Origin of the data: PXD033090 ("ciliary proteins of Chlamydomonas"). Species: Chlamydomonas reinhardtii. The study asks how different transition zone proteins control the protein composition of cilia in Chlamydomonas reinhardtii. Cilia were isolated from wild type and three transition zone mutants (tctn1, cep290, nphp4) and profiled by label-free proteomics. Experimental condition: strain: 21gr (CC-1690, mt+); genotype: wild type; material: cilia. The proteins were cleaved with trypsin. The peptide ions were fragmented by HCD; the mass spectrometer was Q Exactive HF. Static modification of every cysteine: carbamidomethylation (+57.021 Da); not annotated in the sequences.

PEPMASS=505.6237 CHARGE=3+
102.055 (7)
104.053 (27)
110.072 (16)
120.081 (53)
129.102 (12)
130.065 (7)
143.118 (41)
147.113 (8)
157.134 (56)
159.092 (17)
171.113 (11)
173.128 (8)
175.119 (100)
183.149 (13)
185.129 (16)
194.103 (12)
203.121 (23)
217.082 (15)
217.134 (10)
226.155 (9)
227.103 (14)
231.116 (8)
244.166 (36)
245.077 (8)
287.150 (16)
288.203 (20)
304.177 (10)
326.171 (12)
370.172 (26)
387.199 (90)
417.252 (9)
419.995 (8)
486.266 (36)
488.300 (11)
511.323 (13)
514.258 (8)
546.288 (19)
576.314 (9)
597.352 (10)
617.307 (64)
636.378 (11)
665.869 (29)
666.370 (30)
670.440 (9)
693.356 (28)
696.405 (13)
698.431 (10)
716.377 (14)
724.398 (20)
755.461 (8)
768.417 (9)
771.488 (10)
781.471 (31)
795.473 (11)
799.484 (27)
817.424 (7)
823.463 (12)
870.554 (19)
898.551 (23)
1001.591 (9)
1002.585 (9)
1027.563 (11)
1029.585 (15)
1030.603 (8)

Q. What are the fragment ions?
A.
* 175.119 = y1
* 387.199 = y3
* 194.103 = y3^2
* 486.266 = y4
* 617.307 = y5
* 716.377 = y6
* 817.424 = y7
* 1027.563 = y9
* 665.869 = y11^2
* 185.129 = b2
* 488.300 = b4
* 698.431 = b6
* 799.484 = b7
* 898.551 = b8
* 1029.585 = b9
* 370.172 = y3-17
* 781.471 = b7-18
* 157.134 = a2
* 670.440 = a6
* 771.488 = a7
* 870.554 = a8
* 1001.591 = a9
* 203.121 = internal VM-28
* 231.116 = internal VM
* 304.177 = internal FR
* 104.053 = M immonium
* 120.081 = F immonium
* 666.370 = y11^2+i

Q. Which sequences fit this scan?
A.
  ALFRPITVMVPDR - 0.99
Probably mixed in: DELRPIVFEEIR (3+), giving b2 245.077, y2 288.203, b4 514.258, y4 546.288, y5 693.356, b6 724.398, b7 823.463